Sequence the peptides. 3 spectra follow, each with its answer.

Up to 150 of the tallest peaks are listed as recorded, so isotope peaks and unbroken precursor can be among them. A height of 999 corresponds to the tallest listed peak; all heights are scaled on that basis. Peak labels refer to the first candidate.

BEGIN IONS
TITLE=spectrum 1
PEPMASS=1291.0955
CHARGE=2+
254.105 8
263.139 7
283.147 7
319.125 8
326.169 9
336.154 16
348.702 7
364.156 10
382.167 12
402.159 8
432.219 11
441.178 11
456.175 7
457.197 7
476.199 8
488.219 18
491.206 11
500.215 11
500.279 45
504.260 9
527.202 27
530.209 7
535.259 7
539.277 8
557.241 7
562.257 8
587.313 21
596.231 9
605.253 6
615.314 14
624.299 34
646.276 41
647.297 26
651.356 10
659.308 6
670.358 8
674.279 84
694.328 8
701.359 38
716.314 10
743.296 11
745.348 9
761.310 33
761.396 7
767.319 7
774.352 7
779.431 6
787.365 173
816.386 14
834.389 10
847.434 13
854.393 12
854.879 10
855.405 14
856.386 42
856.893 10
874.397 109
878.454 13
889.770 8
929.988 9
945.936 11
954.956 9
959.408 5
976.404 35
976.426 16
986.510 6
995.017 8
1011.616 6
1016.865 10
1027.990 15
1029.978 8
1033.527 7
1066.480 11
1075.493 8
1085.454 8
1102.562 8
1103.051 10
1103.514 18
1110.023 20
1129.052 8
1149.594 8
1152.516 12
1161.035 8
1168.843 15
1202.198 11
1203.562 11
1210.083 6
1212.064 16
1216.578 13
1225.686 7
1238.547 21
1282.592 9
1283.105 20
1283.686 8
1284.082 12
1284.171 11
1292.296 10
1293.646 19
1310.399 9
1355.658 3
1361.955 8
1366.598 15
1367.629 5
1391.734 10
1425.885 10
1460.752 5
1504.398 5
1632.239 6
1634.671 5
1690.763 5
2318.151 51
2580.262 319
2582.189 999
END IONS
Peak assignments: 326.169 -> internal PEV, 336.154 -> a3, 364.156 -> b3, 500.279 -> y4, 527.202 -> b4, 587.313 -> y5, 674.279 -> b5, 701.359 -> y6, 787.365 -> b6, 816.386 -> y7, 854.393 -> y14^2, 856.386 -> b7-H2O, 874.397 -> b7, 945.936 -> y16-NH3^2, 976.426 -> y8, 1027.990 -> y17^2, 1075.493 -> y9, 1238.547 -> y10, 1282.592 -> precursor-NH3^2, 1283.105 -> precursor-NH3^2 iso1, 1366.598 -> y11, 1690.763 -> y14-NH3
Best hit: YAEYFISPMLQYVC(+57.02)DNSPEVR - 0.99
Mods: carbamidomethylation on C14; Protein match: Importin-5 (Ipo5, Q8BKC5); Protein's organism: Mus musculus

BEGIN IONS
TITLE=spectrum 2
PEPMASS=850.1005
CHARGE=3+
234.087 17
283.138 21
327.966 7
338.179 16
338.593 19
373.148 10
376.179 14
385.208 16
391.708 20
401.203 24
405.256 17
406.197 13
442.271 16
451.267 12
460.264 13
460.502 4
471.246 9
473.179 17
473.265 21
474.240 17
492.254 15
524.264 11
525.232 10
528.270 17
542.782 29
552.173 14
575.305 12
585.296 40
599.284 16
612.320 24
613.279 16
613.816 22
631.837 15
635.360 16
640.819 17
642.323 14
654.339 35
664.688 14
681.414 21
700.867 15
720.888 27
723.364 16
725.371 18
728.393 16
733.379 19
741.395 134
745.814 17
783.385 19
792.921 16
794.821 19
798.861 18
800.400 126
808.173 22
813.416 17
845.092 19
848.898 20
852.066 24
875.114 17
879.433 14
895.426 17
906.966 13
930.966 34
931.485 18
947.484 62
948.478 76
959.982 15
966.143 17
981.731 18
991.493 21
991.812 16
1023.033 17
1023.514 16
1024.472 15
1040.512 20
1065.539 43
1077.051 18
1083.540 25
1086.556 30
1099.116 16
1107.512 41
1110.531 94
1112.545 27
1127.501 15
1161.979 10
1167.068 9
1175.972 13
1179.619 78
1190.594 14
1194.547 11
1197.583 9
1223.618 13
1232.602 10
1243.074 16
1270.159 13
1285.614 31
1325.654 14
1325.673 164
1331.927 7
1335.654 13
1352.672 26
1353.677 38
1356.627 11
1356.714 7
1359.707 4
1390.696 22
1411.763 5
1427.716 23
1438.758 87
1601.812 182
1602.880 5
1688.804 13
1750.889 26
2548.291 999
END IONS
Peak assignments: 338.179 -> y2, 391.708 -> y6-H2O^2, 401.203 -> internal GTLE, 406.197 -> internal ELY, 451.267 -> y3, 474.240 -> y7^2, 612.320 -> y9^2, 642.323 -> b6, 654.339 -> b13-H2O^2, 733.379 -> y11^2, 741.395 -> b7, 783.385 -> y6-NH3, 800.400 -> y6, 947.484 -> y7, 1040.512 -> b19-H2O^2, 1065.539 -> b11-H2O, 1083.540 -> b11, 1110.531 -> y8, 1179.619 -> b12-NH3, 1223.618 -> y9, 1325.673 -> b13, 1335.654 -> y10-NH3, 1352.672 -> y10, 1353.677 -> y10 iso1, 1438.758 -> b14, 1601.812 -> b15, 2548.291 -> precursor
Best hit: EATRPSVPSGTLELYFPDHLYR - 0.90
Mods: none; Protein match: Tektin bundle-interacting protein 1 (Tektip1, A6H6Q4); Protein's organism: Mus musculus

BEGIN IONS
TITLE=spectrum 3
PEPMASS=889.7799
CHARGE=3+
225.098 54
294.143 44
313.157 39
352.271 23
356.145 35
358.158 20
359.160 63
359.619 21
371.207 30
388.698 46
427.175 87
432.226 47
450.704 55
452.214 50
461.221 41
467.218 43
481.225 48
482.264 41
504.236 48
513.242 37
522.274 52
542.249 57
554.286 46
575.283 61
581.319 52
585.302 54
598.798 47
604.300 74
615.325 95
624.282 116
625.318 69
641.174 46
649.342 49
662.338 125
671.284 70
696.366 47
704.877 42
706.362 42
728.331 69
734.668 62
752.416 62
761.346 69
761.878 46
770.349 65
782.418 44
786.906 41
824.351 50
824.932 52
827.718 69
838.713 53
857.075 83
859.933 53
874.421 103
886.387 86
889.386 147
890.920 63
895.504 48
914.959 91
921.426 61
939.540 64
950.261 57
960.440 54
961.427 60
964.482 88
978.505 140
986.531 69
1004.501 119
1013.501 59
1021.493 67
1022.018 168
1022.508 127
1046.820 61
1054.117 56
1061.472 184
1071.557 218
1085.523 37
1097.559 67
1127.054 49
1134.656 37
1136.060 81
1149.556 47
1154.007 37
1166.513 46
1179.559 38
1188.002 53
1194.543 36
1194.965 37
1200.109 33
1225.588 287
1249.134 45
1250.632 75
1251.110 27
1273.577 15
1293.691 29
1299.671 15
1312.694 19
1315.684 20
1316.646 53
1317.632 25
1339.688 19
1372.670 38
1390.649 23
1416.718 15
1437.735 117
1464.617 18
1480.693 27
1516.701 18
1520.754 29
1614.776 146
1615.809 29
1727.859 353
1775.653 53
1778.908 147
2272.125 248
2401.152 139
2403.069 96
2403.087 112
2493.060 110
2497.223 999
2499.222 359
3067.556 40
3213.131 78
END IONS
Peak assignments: 356.145 -> internal PEE, 542.249 -> internal PEEVS, 615.325 -> y5, 625.318 -> b6, 960.440 -> y9, 978.505 -> y18^2, 1013.501 -> y19-NH3^2, 1022.018 -> y19^2, 1061.472 -> y10, 1071.557 -> y20^2, 1127.054 -> y21-H2O^2, 1136.060 -> y21^2, 1249.134 -> y23^2, 1614.776 -> y15, 1727.859 -> y16, 1778.908 -> b17, 2497.223 -> y23
Best hit: VAPEEVSEVIFGHVLTAGC(+57.02)GQNPTR - 0.90
Mods: carbamidomethylation on C19

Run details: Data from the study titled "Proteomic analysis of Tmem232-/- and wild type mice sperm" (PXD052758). Organism: Mus musculus. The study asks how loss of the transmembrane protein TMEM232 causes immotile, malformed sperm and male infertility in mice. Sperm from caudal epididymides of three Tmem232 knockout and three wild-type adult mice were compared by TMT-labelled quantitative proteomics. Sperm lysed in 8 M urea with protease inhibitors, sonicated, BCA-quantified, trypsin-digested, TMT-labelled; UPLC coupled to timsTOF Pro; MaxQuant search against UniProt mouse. Digestion protease: trypsin. Spectra from timsTOF Pro. Multiply charged fragments may be listed at their singly charged m/z, since the data were charge-deconvoluted.